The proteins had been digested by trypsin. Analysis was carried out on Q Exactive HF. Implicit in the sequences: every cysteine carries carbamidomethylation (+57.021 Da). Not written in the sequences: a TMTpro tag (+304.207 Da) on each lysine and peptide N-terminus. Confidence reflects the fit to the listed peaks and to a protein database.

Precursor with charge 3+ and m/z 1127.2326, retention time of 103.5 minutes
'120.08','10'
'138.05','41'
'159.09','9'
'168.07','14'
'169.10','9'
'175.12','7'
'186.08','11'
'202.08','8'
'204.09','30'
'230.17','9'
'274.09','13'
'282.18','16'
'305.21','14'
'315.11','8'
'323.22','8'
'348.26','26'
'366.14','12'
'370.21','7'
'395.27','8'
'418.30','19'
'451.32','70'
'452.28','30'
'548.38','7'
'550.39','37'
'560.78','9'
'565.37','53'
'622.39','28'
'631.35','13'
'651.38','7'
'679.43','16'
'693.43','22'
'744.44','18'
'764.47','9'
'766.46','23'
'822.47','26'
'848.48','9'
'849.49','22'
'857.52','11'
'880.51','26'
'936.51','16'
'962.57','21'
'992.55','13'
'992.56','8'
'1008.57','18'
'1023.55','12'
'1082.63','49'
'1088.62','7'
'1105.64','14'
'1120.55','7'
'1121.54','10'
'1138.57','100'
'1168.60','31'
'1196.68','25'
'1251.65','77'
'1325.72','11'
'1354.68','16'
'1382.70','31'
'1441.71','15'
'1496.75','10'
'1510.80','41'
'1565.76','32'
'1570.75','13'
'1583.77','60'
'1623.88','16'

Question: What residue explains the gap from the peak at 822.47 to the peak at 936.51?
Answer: They sit 114.04 apart, and that matches asparagine (N) (residue mass 114.04).

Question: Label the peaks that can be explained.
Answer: y1 451.32; y2 550.39; y3 679.43; y4 766.46; y5 880.51; y6 1008.57; y7 1168.60; y8 1354.68; y9 1441.71; y10 1570.75; b1 418.30; b2 565.37; b3 693.43; b4 822.47; b5 936.51; b6 1023.55; b7 1138.57; b8 1251.65; b9 1382.70; b10 1496.75; b11 1583.77; b7-H2O 1120.55; b11-H2O 1565.76; int NS 202.08; imm. F 120.08; imm. W 159.09; whole tag 305.21

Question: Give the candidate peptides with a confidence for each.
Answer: LFQENSDIMNSLIESWCQNSEVK [near certain]

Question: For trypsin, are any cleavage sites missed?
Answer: Zero.

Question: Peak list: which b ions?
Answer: b1, b2, b3, b4, b5, b6, b7, b8, b9, b10 and b11.

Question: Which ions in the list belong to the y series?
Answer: y1, y2, y3, y4, y5, y6, y7, y8, y9 and y10.